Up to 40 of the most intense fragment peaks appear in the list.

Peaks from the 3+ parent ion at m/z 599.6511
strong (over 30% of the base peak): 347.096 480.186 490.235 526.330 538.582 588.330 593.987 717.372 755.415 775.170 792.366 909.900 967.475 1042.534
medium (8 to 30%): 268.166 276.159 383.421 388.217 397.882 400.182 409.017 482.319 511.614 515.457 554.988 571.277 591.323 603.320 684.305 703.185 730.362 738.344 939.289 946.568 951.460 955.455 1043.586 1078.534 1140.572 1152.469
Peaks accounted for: y5 at 588.33 | y6 at 717.37 | y9 at 1042.53 | b6 at 526.33 | b10 at 967.48 | int(GIND) at 400.18
Likeliest peptide: KGAVGINDPDIEVNVEK, 90%
Modified residues: none; Elemental formula: C77H129N21O28; Explained intensity: 29%; Bonds covered: 5 of 16; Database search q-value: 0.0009; Protein match: Chemotaxis protein MotB (SAMN05444388_11065, A0A1M5SNU0); Position in protein: 122-138; Organism: Flavobacterium johnsoniae; Residues whose order the peaks leave open: K1-I6, N7-D8, P9-D10, V13-K17

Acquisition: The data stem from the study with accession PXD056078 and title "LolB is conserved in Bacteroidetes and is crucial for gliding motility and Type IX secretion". Source organism: Flavobacterium johnsoniae. The digest was prepared with trypsin. Source instrument: timsTOF Pro.